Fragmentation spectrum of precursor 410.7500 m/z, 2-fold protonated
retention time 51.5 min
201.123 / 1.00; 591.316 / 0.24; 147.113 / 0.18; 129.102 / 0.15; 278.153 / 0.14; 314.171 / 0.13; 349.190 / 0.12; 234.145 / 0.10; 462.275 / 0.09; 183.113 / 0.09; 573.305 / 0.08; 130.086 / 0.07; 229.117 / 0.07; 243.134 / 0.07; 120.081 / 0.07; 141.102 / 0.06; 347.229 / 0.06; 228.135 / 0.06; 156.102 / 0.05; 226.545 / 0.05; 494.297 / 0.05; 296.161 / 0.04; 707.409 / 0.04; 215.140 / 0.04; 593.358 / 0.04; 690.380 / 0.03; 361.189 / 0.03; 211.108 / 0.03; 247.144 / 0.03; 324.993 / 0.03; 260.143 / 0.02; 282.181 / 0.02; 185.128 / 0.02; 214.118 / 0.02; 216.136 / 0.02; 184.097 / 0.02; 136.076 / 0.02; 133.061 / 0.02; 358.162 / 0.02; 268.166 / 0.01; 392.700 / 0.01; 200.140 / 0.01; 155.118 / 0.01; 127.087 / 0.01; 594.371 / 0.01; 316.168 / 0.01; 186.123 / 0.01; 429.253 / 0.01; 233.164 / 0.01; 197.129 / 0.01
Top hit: LNVFISK (prob. 99%)
Modified residues: none | Molecular formula: C39H65N9O10 | Theoretical neutral mass: 819.4854 Da | Precursor error: +0.0 ppm | Bond coverage: 6 of 6 | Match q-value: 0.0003 | From protein: Ig-like domain (Group 3) (CBS1_04245, A0ABX5QRR5) | Position in protein: 172-178 | Measured neutral mass: 819.485 Da | Residues whose order the peaks leave open: none
What each peak is: 120.08 imm(F), 129.10 y1-H2O, 130.09 y1-NH3, 147.11 y1, 200.14 a2, 211.11 b2-NH3, 216.14 y2-H2O, 228.14 b2, 234.15 y2, 347.23 y3, 361.19 internal NVF, 494.30 y4, 690.38 y6-NH3, 707.41 y6

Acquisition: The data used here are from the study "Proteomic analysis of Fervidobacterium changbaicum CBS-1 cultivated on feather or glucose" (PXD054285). Species of origin: Fervidobacterium changbaicum. Sample conditions: strain: CBS-1; genome: CP026721. Protease used: trypsin. Instrument: Orbitrap Exploris 480.